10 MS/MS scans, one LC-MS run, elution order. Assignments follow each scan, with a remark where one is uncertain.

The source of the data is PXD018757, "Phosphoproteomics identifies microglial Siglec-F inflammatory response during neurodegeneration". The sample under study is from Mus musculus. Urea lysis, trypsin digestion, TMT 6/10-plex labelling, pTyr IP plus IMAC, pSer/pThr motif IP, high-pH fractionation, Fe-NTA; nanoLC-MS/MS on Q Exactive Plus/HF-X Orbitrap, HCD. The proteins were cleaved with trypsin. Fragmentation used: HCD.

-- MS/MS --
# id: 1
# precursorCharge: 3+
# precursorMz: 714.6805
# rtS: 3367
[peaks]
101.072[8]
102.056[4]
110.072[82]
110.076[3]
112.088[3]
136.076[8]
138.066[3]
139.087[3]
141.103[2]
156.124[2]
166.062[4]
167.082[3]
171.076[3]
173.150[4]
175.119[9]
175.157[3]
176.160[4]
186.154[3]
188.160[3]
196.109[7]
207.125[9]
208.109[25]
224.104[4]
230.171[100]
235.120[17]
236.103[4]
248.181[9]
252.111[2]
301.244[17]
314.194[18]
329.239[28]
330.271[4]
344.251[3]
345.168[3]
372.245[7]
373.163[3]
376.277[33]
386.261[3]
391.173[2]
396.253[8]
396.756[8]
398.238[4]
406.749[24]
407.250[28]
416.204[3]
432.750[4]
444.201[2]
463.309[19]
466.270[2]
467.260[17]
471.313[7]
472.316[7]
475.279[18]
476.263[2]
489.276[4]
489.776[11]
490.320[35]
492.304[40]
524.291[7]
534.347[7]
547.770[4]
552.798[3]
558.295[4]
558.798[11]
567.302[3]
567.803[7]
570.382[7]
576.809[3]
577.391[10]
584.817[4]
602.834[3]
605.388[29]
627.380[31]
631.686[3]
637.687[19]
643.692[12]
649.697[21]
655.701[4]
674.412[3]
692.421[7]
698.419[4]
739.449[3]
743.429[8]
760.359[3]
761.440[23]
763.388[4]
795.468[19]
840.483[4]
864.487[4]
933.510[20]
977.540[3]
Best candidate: (+229.16)-VYISS(+79.97)PHSS(+79.97)PAHNK(+229.16), probability 0.90
Formula: C83[13C]8H144N22[15N]2O31P2
Explained intensity: 53%
Neutral mass: 2141.020 Da
Peak annotations:
H immonium	110.072
Y immonium	136.076
int PH-CO	207.125
cleaved tag	230.171
int PH	235.120
int HN	252.111
a1	301.244
y3 2+	314.194
b1	329.239
y1	376.277
y5 2+	398.238
y6-H3PO4 2+	432.750
y7-H3PO4 2+	476.263
y2	490.320
b2	492.304
a3	577.391
b3	605.388
y3	627.380
b4-H2O	674.412
b4	692.421
y4	698.419
b5-H3PO4	761.440
y5	795.468
y6-H3PO4	864.487

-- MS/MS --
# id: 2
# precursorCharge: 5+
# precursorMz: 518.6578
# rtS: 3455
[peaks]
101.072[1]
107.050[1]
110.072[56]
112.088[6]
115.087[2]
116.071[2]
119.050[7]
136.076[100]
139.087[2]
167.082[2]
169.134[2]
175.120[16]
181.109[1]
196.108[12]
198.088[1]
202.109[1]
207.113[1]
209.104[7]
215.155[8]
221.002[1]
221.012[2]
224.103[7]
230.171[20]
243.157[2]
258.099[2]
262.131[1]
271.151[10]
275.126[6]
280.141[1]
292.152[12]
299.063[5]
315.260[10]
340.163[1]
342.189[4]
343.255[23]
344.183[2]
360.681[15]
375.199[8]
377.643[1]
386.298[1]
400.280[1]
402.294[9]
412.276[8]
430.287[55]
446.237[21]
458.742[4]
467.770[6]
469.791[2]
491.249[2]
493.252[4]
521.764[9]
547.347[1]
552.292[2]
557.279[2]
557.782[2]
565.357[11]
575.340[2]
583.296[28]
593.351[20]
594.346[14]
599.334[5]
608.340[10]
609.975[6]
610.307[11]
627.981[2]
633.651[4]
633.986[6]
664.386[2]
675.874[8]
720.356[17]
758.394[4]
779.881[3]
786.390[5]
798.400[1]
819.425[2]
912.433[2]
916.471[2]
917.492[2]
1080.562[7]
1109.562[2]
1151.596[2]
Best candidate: (+229.16)-LSYAGGRPPSYAGS(+79.97)PVHHAAER, probability 0.99
Formula: C108[13C]4H171N33[15N]O35P
Explained intensity: 77%
Neutral mass: 2588.253 Da
Peak annotations:
H immonium	110.072
R-NH3 immonium	112.088
Y immonium	136.076
y1	175.120
int HA-CO	181.109
int HA	209.104
cleaved tag	230.171
int GGR	271.151
int HH	275.126
int HAA	280.141
y5 2+	292.152
a1	315.260
int AGGR	342.189
b1	343.255
y6 2+	360.681
y3	375.199
a2	402.294
b2-H2O	412.276
b2	430.287
y4	446.237
y8 2+	458.742
b7 2+	467.770
y9-H3PO4 2+	493.252
y10-H3PO4 2+	521.764
y11-H3PO4 2+	557.279
y11-H3PO4 2+ isotope	557.782
a3	565.357
b3-H2O	575.340
y5	583.296
b3	593.351
b10-H2O 2+	599.334
b10 2+	608.340
b4	664.386
y6	720.356
y7	819.425
y8	916.471

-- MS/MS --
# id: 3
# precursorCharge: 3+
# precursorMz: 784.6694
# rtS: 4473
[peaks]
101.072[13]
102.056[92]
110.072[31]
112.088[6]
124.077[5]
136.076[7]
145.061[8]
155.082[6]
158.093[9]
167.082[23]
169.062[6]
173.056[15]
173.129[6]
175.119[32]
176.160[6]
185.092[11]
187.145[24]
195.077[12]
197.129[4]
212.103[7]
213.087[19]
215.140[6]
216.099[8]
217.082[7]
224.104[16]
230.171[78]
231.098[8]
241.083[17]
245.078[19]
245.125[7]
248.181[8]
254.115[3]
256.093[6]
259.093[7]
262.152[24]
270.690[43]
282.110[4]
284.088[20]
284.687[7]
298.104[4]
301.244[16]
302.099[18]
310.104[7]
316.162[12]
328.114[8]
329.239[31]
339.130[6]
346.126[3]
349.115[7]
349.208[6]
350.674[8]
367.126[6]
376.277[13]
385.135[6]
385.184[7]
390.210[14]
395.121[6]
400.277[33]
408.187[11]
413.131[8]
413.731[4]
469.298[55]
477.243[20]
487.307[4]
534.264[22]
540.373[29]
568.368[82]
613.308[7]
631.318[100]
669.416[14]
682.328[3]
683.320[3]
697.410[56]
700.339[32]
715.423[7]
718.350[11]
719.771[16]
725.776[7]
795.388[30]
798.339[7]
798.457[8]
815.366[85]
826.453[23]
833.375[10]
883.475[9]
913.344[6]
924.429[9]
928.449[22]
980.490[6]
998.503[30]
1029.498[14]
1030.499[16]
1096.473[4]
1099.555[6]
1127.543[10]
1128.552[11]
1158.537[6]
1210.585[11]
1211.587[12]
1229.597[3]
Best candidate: (+229.16)-VAS(+79.97)VEEGDETLDS(+79.97)PGSQSR, probability 0.99
Formula: C86[13C]4H149N24[15N]O44P2
Explained intensity: 74%
Neutral mass: 2350.986 Da
Peak annotations:
Q immonium	101.072
E immonium	102.056
R-NH3 immonium	112.088
int GS	145.061
int PG	155.082
y1-NH3	158.093
int GD	173.056
y1	175.119
int TL-CO	187.145
int TL-H2O	197.129
int ET-H2O	213.087
int TL	215.140
int SQ	216.099
int DE-CO	217.082
cleaved tag	230.171
int ET	231.098
int EE-H2O	241.083
int DE	245.078
y2-NH3	245.125
int EE	259.093
y2	262.152
int EGD-H2O	284.088
a1	301.244
int EGD	302.099
y6 2+	316.162
int DET-H2O	328.114
b1	329.239
int DET	346.126
y7-H3PO4 2+	350.674
y3	390.210
b2	400.277
y8-H3PO4 2+	408.187
b3-H3PO4	469.298
y4	477.243
y5	534.264
b4-H3PO4	568.368
y6-H2O	613.308
y6	631.318
b5-H3PO4	697.410
y7-H3PO4	700.339
b5	795.388
y8-H3PO4	815.366
b6-H3PO4	826.453
b7-H3PO4	883.475
y8	913.344
b6	924.429
y9-H3PO4	928.449
b8-H3PO4	998.503
y10-H3PO4	1029.498
y10-H3PO4 isotope	1030.499
b8	1096.473
b9-H3PO4	1127.543
b9-H3PO4 isotope	1128.552
y11-H3PO4	1158.537

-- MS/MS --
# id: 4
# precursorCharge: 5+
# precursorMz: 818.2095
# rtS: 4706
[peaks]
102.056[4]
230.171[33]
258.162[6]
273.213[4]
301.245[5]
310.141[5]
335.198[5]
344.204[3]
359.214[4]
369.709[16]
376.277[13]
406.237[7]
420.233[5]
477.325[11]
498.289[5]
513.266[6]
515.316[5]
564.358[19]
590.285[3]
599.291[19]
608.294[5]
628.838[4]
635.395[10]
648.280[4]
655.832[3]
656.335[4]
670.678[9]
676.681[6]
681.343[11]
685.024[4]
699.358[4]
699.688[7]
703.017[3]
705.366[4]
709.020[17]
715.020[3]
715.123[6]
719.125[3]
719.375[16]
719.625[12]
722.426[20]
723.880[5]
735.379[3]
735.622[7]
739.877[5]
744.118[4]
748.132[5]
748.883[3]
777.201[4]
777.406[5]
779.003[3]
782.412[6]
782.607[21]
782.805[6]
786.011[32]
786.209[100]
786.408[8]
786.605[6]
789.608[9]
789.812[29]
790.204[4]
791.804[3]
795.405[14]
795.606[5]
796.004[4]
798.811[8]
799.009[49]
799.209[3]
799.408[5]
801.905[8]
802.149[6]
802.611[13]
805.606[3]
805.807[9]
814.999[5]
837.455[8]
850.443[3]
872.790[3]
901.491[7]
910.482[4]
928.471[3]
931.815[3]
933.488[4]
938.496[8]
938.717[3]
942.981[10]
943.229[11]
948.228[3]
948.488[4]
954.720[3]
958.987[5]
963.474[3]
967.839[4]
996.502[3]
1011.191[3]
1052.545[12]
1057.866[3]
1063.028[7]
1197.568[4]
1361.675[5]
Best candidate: (+229.16)-ERPGS(+79.97)TGEGDLVSLRENDM(+15.99)K(+229.16)PPDNTDSASTK(+229.16), probability 0.90 / (+229.16)-ERPGST(+79.97)GEGDLVSLRENDM(+15.99)K(+229.16)PPDNTDSASTK(+229.16), probability 0.10
Formula: C157[13C]12H280N44[15N]3O65PS
Explained intensity: 31%
Neutral mass: 4086.011 Da
Peak annotations for the first candidate:
E immonium	102.056
cleaved tag	230.171
b2 2+	258.162
int PPD	310.141
b4 2+	335.198
b1	359.214
b5-H3PO4 2+	369.709
y1	376.277
b6-H3PO4 2+	420.233
y2	477.325
b2-NH3	498.289
b8-H3PO4 2+	513.266
b2	515.316
y3	564.358
b10-H3PO4 2+	599.291
y4	635.395
b10 2+	648.280
b11-H3PO4 2+	655.832
b11-H3PO4 2+ isotope	656.335
y11 2+	681.343
b12-H3PO4 2+	705.366
y5	722.426
b13-H3PO4 2+	748.883
y6	837.455
y13-CH4SO 2+	901.491
y13 2+	933.488
y7	938.496
y8	1052.545
b10-H3PO4	1197.568
y11	1361.675

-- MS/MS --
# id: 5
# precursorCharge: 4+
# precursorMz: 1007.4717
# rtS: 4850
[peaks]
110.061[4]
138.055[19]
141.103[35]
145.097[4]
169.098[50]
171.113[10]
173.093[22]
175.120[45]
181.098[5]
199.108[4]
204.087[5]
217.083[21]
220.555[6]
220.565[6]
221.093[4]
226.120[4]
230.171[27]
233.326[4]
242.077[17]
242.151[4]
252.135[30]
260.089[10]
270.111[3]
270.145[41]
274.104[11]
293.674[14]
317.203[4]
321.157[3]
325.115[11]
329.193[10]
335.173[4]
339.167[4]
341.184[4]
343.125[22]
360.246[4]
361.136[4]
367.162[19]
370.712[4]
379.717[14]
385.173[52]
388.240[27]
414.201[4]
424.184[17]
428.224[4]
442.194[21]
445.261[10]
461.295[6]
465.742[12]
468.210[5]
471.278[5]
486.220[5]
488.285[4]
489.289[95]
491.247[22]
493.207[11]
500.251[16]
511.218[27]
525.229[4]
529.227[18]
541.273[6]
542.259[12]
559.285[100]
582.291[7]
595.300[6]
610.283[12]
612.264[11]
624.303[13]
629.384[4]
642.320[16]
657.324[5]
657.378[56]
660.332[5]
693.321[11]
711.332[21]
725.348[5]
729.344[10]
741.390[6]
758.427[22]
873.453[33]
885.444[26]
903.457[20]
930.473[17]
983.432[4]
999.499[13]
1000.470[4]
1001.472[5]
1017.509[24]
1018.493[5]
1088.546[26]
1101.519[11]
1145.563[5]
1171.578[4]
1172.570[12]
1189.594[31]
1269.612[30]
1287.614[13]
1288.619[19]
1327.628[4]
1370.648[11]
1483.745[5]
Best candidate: (+229.16)-SATPATDGSATPATDGSVTPATDGSITPATDGSVT(+79.97)PATDR, probability 0.70 / (+229.16)-SATPATDGSATPATDGSVTPATDGSITPAT(+79.97)DGSVTPATDR, probability 0.10 / (+229.16)-SATPATDGSATPATDGSVTPATDGSITPATDGS(+79.97)VTPATDR, probability 0.10
Neutral mass: 4025.858 Da
Peak annotations for the first candidate:
int PA-CO	141.103
int AT-CO	145.097
int PA	169.098
int TP-CO	171.113
int AT	173.093
y1	175.120
int TP-H2O	181.098
int TP	199.108
int TD	217.083
cleaved tag	230.171
int DGS-H2O	242.077
int ATP-H2O	252.135
int DGS	260.089
int ATP	270.145
int TDG	274.104
b1	317.203
int ATPA	341.184
a2	360.246
int TDGS	361.136
int PATD	385.173
b2	388.240
int PATDG	442.194
a3	461.295
b3-H2O	471.278
b3	489.289
int PATDGS	529.227
y5-H2O	541.273
y5-NH3	542.259
y5	559.285
a5	629.384
y6-H3PO4	642.320
b5	657.378
y7-H3PO4	741.390
b6	758.427
b7	873.453
y9-H3PO4	885.444
b8	930.473
b9-H2O	999.499
y10-H3PO4	1000.470
y10-H3PO4 isotope	1001.472
b9	1017.509
b10	1088.546
y11-H3PO4	1101.519
b11-H2O	1171.578
b11	1189.594
y13-H3PO4	1269.612
y14-H3PO4	1370.648
y15-H3PO4	1483.745

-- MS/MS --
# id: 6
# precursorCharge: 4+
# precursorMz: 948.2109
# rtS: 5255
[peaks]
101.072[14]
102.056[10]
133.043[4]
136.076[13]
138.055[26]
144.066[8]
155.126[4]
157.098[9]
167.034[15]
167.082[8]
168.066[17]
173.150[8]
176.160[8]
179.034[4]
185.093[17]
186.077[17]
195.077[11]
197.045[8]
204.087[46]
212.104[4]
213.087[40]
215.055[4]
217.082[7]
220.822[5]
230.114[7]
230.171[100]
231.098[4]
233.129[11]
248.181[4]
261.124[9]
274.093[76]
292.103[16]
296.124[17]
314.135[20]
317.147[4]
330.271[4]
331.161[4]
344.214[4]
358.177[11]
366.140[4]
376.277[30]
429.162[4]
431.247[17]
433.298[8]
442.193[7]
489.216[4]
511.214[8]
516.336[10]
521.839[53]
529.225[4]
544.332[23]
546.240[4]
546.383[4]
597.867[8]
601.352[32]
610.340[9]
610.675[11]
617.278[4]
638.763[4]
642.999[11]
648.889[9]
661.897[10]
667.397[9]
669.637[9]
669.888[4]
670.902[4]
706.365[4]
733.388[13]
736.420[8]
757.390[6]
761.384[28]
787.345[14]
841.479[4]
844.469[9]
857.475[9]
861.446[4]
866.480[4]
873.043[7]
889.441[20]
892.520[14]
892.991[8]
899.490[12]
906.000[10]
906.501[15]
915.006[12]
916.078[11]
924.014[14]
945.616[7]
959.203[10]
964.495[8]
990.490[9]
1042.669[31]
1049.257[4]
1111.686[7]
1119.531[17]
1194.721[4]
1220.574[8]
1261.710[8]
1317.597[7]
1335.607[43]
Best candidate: (+229.16)-GGSLGC(+57.02)QTETDPDTQSPPYMGATS(+79.97)PPK(+229.16)DK(+229.16), probability 0.95
Formula: C149[13C]12H257N37[15N]3O58PS2
Explained intensity: 50%
Neutral mass: 3788.814 Da
Peak annotations:
Q immonium	101.072
E immonium	102.056
C(cam) immonium	133.043
Y immonium	136.076
int GAT-H2O	212.104
int GAT	230.114
cleaved tag	230.171
int TDP-H2O	296.124
int TDP	314.135
int TQS	317.147
b2	344.214
int PPY	358.177
y1	376.277
int TDPD	429.162
b3	431.247
int PDTQ	442.193
int PPYM	489.216
a4	516.336
y5 2+	521.839
int PDTQS	529.225
b4	544.332
int PPYMG	546.240
b5	601.352
int PPYMGA	617.278
y13 3+	642.999
int PPK(+229.16)D	667.397
y9-H3PO4 2+	670.902
a6	733.388
y10-H3PO4 2+	736.420
b6	761.384
a7	861.446
y12-H3PO4 2+	866.480
b7	889.441
y13-H3PO4 2+	915.006
y4	945.616
b8	990.490
y5	1042.669
y6-H3PO4	1111.686
b9	1119.531
b10	1220.574
b11-H2O	1317.597
b11	1335.607

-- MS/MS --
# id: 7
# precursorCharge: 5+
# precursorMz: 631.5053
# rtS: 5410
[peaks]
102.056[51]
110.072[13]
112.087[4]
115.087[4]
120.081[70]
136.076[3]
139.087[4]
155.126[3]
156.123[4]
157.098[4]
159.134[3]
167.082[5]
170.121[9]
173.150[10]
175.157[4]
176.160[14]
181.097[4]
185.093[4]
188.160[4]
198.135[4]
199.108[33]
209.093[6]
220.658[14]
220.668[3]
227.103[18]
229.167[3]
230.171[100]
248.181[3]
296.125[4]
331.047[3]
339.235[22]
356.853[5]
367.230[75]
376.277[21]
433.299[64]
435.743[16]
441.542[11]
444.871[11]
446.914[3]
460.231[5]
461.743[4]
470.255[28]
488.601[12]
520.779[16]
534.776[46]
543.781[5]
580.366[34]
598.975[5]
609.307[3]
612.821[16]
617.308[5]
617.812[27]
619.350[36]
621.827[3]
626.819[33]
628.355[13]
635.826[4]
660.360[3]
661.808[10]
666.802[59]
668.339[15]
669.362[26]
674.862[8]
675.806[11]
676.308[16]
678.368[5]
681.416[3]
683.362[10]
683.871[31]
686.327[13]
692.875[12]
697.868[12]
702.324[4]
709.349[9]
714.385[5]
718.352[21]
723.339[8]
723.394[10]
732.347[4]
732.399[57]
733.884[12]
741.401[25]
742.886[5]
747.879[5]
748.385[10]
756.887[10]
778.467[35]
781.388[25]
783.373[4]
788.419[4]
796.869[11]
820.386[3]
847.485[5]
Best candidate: (+229.16)-HPSYRS(+79.97)EPSLEPESFRS(+79.97)PTFGK(+229.16), probability 0.80 / (+229.16)-HPSYRSEPS(+79.97)LEPESFRS(+79.97)PTFGK(+229.16), probability 0.10 / (+229.16)-HPSYRS(+79.97)EPSLEPES(+79.97)FRSPTFGK(+229.16), probability 0.05
Neutral mass: 3152.490 Da
Peak annotations for the first candidate:
E immonium	102.056
H immonium	110.072
R-NH3 immonium	112.087
F immonium	120.081
Y immonium	136.076
int PS-CO	157.098
int PS-H2O	167.082
int PT-H2O	181.097
int PS	185.093
int PT	199.108
int EP-H2O	209.093
int EP	227.103
cleaved tag	230.171
a1	339.235
b1	367.230
y1	376.277
y2	433.299
b5 2+	435.743
b6-H3PO4 2+	470.255
b7-H3PO4 2+	534.776
y3	580.366
int PESFR	617.308
y9-H3PO4 2+	619.350
b9-H3PO4 2+	626.819
b9-H2O 2+	666.802
y9 2+	668.339
b9 2+	675.806
b9 2+ isotope	676.308
y4	681.416
b10-H3PO4 2+	683.362
y10-H3PO4 2+	683.871
b4	714.385
b10-H2O 2+	723.339
b10 2+	732.347
y11-H3PO4 2+	732.399
b11-H3PO4 2+	747.879
y5	778.467
y11 2+	781.388
b11 2+	796.869
y6-H3PO4	847.485

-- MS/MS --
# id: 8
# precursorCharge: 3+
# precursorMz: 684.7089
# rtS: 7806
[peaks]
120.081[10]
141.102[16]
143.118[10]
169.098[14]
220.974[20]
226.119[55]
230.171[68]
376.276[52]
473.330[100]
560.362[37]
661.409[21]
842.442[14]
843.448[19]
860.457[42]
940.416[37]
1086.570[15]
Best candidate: (+229.16)-SLDS(+79.97)LDPAGLLTSPK(+229.16), probability 0.75 / (+229.16)-S(+79.97)LDSLDPAGLLTSPK(+229.16), probability 0.15
Neutral mass: 2051.105 Da
Peak annotations for the first candidate:
int PA-CO	141.102
int PA	169.098
int PAG	226.119
cleaved tag	230.171
y1	376.276
y2	473.330
y3	560.362
y4	661.409
b6-H3PO4	842.442
b6	940.416

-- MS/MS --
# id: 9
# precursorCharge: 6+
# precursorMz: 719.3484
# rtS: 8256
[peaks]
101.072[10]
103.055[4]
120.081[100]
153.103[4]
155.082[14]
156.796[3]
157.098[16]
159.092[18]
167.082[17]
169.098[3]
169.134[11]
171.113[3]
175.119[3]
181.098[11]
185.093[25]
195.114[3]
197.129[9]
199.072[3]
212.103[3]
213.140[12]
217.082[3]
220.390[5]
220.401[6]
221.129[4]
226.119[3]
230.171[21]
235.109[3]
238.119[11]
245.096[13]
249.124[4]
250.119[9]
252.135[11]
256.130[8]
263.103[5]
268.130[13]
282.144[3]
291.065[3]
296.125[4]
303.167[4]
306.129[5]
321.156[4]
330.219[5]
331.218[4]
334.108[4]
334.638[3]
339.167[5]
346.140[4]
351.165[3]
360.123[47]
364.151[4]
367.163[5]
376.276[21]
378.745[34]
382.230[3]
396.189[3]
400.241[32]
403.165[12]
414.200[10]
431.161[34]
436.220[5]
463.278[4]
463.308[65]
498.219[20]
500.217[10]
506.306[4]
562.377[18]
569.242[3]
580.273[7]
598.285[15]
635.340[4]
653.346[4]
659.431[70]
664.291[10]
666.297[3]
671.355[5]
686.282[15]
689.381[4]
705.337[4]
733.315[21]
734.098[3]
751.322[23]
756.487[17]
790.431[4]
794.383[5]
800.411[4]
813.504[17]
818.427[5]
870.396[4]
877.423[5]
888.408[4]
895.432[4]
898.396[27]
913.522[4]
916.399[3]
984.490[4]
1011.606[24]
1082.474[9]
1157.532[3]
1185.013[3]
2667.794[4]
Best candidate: (+229.16)-TS(+79.97)PSSFPSPSTQPPGPSWTATFDTVPM(+15.99)DAPTGPPVSK(+229.16), probability 0.90
Formula: C184[13C]8H291N42[15N]2O64PS
Explained intensity: 78%
Neutral mass: 4310.047 Da
Peak annotations:
Q immonium	101.072
F immonium	120.081
int PG	155.082
int PS-CO	157.098
W immonium	159.092
int PS-H2O	167.082
int AP	169.098
int VP-CO	169.134
int PS	185.093
int PP	195.114
int VP	197.129
int DT-H2O	199.072
int DT	217.082
int TF-CO	221.129
int QP	226.119
cleaved tag	230.171
int SF	235.109
int PTG-H2O	238.119
int PM(+15.99)	245.096
int TF	249.124
int PPG	252.135
int PTG	256.130
int FD	263.103
int PSP	282.144
y4 2+	330.219
b1	331.218
int M(+15.99)DA	334.108
int PGPS	339.167
int TFD-H2O	346.140
int PM(+15.99)D	360.123
int TFD	364.151
y1	376.276
y5 2+	378.745
b2-H3PO4	400.241
int PSTQ	414.200
int PM(+15.99)DA	431.161
int PPGPS	436.220
y2	463.308
b2	498.219
y8 2+	506.306
y3	562.377
int PSPSTQ	598.285
y4	659.431
b4-H2O	664.291
b5-H3PO4	671.355
b5-H2O	751.322
y5	756.487
y6	813.504
b6-H3PO4	818.427
a6	888.408
b6-H2O	898.396
b6	916.399
y8	1011.606
b8-H2O	1082.474

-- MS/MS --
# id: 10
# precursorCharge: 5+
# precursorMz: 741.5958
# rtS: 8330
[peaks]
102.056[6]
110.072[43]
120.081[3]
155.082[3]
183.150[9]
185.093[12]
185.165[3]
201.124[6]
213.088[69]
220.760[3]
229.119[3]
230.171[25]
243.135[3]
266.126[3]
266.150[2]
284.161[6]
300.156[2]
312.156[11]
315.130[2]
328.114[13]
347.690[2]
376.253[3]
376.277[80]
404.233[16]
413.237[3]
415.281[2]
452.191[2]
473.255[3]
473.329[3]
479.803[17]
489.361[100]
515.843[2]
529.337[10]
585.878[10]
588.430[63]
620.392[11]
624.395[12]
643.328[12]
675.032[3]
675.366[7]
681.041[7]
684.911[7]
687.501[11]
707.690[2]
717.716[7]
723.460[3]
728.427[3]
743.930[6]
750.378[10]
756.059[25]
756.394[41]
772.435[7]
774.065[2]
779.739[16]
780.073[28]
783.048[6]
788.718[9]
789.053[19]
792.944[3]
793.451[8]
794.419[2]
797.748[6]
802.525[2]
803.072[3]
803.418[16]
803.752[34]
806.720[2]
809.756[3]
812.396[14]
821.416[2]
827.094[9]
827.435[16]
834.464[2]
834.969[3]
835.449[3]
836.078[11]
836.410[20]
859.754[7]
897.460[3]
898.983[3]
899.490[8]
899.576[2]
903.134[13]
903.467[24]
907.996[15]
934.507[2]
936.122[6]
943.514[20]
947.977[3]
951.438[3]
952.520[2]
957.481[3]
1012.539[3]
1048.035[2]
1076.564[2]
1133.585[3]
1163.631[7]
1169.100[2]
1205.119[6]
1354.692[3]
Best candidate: (+229.16)-IK(+229.16)EEVLS(+79.97)ESETEAHQDAAALDPDVVIK(+229.16), probability 0.98
Formula: C150[13C]12H267N35[15N]3O57P
Explained intensity: 60%
Neutral mass: 3702.943 Da
Peak annotations:
E immonium	102.056
H immonium	110.072
int DP-CO	185.093
int EV-CO	201.124
int DP	213.088
int EV	229.119
cleaved tag	230.171
int HQ	266.126
int ALD	300.156
int PDV	312.156
int QDA	315.130
int DPD	328.114
y1	376.277
b3 2+	415.281
int AHQD	452.191
b4 2+	479.803
y2	489.361
b5 2+	529.337
b6 2+	585.878
y3	588.430
b7-H3PO4 2+	620.392
b8-H3PO4 2+	684.911
y4	687.501
b14 3+	707.690
y18 3+	717.716
b15 3+	750.378
b16 3+	788.718
b16 3+ isotope	789.053
b10-H3PO4 2+	792.944
y5	802.525
b17 3+	812.396
b18 3+	836.078
b18 3+ isotope	836.410
b19 3+	859.754
y6	899.576
b12-H3PO4 2+	907.996
b13-H3PO4 2+	943.514
b12-H2O 2+	947.977
b16-H3PO4 2+	1133.585
b17-H3PO4 2+	1169.100